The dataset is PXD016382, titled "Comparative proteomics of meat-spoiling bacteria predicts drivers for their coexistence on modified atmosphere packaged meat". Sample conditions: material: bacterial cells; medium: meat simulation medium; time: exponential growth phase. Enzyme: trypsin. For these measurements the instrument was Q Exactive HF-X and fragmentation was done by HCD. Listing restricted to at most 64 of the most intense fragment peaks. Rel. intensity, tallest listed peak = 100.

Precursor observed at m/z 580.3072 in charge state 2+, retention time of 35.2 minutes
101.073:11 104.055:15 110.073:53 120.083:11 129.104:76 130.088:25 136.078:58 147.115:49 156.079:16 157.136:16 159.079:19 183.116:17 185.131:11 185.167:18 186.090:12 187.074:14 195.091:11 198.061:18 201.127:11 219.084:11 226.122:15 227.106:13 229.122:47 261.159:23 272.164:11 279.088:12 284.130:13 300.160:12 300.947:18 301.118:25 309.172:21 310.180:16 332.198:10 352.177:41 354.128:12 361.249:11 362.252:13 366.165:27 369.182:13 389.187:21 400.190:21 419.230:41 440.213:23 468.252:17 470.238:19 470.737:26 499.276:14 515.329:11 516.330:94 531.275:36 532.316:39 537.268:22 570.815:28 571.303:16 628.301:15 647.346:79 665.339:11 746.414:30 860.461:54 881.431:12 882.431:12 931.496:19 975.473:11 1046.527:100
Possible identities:
  IN[Deamidated]ANVDLSANK, probability 0.99
Modifications: deamidation on N2
Formula: C48H82N14O19
Monoisotopic mass: 1158.5881 Da
Explained intensity: 45%
Bonds covered: 10 of 10
Neutral mass: 1158.600 Da
Residues the ladder does not order: none
Ions assigned:
101.073 11 unassigned
104.055 15 unassigned
110.073 53 unassigned
120.083 11 unassigned
129.104 76 y1-H2O
130.088 25 y1-NH3
136.078 58 unassigned
147.115 49 y1
156.079 16 unassigned
157.136 16 unassigned
159.079 19 unassigned
183.116 17 unassigned
185.131 11 unassigned
185.167 18 unassigned
186.090 12 unassigned
187.074 14 unassigned
195.091 11 unassigned
198.061 18 unassigned
201.127 11 a2
219.084 11 unassigned
226.122 15 unassigned
227.106 13 unassigned
229.122 47 b2
261.159 23 y2
272.164 11 a3
279.088 12 unassigned
284.130 13 unassigned
300.160 12 b3
300.947 18 unassigned
301.118 25 N[Deamidated]AN internal
309.172 21 unassigned
310.180 16 unassigned
332.198 10 y3
352.177 41 unassigned
354.128 12 unassigned
361.249 11 unassigned
362.252 13 unassigned
366.165 27 unassigned
369.182 13 unassigned
389.187 21 unassigned
400.190 21 N[Deamidated]ANV internal
419.230 41 y4
440.213 23 unassigned
468.252 17 unassigned
470.238 19 unassigned
470.737 26 unassigned
499.276 14 unassigned
515.329 11 unassigned
516.330 94 unassigned
531.275 36 unassigned
532.316 39 y5
537.268 22 unassigned
570.815 28 unassigned
571.303 16 p-H2O(2+)
628.301 15 b6
647.346 79 y6
665.339 11 unassigned
746.414 30 y7
860.461 54 y8
881.431 12 unassigned
882.431 12 b9-NH3
931.496 19 y9
975.473 11 unassigned
1046.527 100 y10